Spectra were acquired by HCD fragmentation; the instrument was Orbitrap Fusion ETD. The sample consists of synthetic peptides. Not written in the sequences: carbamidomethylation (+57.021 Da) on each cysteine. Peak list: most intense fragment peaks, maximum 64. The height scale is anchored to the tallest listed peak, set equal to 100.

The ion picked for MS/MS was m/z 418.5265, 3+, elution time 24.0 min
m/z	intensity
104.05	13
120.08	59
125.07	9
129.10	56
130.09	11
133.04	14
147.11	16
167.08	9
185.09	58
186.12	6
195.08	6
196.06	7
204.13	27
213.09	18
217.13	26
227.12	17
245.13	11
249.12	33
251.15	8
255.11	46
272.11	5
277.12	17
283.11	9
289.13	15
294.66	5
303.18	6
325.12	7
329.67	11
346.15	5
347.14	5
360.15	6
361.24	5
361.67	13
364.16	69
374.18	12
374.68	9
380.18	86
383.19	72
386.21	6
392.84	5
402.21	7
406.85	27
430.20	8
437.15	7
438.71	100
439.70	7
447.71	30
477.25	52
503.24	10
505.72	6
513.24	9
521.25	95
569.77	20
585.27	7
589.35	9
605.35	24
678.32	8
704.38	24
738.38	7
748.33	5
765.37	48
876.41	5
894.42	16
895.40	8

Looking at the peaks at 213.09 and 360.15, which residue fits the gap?
The step is 147.06; phenylalanine (F) has residue mass 147.07 and matches it.

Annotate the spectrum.
147.11 [y_1+], 204.13 [y_2+], 364.16 [y_3+], 477.25 [y_4+], 605.35 [y_5+], 303.18 [y_5++], 765.37 [y_6+], 383.19 [y_6++], 894.42 [y_7+], 447.71 [y_7++], 521.25 [y_8++], 569.77 [y_9++], 380.18 [y_9+++], 213.09 [b_2+], 360.15 [b_3+], 129.10 [y_1-H2O+], 130.09 [y_1-NH3+], 186.12 [y_2-H2O+], 346.15 [y_3-H2O+], 347.14 [y_3-NH3+], 294.66 [y_5-NH3++], 374.68 [y_6-NH3++], 876.41 [y_7-H2O+], 438.71 [y_7-H2O++], 195.08 [b_2-H2O+], 185.09 [a_2+], 217.13 [PF-CO internal], 245.13 [PF internal], 249.12 [FE-CO internal], 277.12 [FE internal], 289.13 [CK internal], 402.21 [CKI internal], 437.15 [FEC internal], 120.08 [imm(F)], 133.04 [imm(C(cam))], 895.40 [y_7+ 13C]

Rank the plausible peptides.
DPFECKICGK, probability 0.99